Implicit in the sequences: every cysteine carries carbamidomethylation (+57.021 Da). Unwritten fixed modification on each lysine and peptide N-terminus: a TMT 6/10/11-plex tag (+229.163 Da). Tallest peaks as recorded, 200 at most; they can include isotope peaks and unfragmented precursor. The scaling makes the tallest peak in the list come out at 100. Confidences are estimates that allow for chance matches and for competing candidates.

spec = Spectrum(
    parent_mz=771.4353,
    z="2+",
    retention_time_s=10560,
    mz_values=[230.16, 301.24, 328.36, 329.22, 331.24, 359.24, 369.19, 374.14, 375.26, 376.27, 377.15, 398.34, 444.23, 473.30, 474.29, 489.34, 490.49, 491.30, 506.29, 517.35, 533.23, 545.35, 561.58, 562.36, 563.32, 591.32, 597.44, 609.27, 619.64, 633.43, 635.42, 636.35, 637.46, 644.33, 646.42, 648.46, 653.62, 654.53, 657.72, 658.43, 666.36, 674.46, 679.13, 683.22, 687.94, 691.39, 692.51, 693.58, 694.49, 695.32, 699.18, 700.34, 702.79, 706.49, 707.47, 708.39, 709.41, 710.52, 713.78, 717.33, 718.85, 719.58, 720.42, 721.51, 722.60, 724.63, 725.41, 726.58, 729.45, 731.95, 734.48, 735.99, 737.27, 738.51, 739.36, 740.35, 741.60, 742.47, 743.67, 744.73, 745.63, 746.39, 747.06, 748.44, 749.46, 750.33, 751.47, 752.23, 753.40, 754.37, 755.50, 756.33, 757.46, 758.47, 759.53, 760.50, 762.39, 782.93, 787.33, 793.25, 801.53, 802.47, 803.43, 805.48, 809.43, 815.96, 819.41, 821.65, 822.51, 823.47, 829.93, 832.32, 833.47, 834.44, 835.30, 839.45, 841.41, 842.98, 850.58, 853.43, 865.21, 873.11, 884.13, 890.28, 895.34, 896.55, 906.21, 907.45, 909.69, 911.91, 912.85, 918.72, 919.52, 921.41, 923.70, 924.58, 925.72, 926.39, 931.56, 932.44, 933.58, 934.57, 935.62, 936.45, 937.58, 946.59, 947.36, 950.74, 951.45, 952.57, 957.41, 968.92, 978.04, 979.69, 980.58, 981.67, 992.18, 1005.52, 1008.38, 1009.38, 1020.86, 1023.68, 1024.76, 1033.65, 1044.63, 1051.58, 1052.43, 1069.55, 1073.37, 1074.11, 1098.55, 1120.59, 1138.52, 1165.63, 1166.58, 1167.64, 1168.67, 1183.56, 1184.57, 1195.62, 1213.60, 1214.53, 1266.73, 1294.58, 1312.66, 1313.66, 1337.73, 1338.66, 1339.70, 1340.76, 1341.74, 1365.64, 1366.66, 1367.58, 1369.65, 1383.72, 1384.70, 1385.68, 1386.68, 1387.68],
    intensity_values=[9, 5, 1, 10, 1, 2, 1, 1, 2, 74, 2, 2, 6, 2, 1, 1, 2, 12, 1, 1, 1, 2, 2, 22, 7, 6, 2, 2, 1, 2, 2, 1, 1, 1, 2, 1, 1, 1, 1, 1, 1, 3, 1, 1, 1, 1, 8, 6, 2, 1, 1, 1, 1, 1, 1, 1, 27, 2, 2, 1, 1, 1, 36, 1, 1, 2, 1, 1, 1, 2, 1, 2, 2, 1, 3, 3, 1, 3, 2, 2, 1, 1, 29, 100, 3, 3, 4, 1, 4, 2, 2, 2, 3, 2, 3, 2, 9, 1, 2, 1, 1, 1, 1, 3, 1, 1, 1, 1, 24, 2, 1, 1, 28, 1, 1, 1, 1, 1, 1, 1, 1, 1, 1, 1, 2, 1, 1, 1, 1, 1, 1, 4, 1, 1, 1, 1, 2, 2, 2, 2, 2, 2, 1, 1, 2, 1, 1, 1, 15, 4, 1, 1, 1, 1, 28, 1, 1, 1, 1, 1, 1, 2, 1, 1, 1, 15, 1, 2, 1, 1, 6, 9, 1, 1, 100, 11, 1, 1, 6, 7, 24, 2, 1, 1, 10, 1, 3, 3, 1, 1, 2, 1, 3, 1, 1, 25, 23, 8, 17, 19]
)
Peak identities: y1 +K = 376.27; y2 +D = 491.30; y3 +A = 562.36; y4 +F = 709.41; y5 +L = 822.51; y6 +E = 951.45; y7 +F = 1098.55; y8 +S(fo) = 1213.60; b1 +V = 329.22; b2 +S(fo) = 444.23; b3 +F = 591.32; b4 +E = 720.42; b5 +L = 833.47; b6 +F = 980.58; b7 +A = 1051.58; b8 +D = 1166.58; y2-18 = 473.30; y3-17 = 545.35; y6-18 = 933.58; y6-17 = 934.57; y8-18 = 1195.62; a1 = 301.24; precursor-18^2 = 762.39; y1 isotope = 377.15; y4 isotope = 710.52; b4 isotope = 721.51; y5 isotope = 823.47; b5 isotope = 834.44; y6-17 isotope = 935.62; b6 isotope = 981.67; b7 isotope = 1052.43; b8 isotope = 1167.64; y8 isotope = 1214.53
Peptide matches:
* VS(fo)FELFADK (fairly high)
Modified residues: formylation on S2
Calculated monoisotopic mass: 1540.8543 Da
Error: +1.1 ppm
Intensity explained: 50%
Backbone bonds with an ion: 8 of 8
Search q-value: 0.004
From protein: Peptidyl-prolyl cis-trans isomerase A (PPIA, P62937)
Residues: 20-28
Taxon: Homo sapiens
Residues whose order the peaks leave open: none

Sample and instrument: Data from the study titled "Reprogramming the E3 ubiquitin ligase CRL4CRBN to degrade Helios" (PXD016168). The sample originates from Homo sapiens. Recorded for this sample: run type: fraction series; strain: Jurkat; material: cells; health: T-cell acute lymphoblastic leukemia cell line; time: 4 hours; tmt channels: vehicle (DMSO) x3, ALV1 1 µM, ALV2 1 µM; fraction: 2. The peptides come from proteins digested with trypsin. Acquisition details: instrument Orbitrap Fusion Lumos, fragmentation CID. The fragment scans are low resolution (about ±0.5 m/z).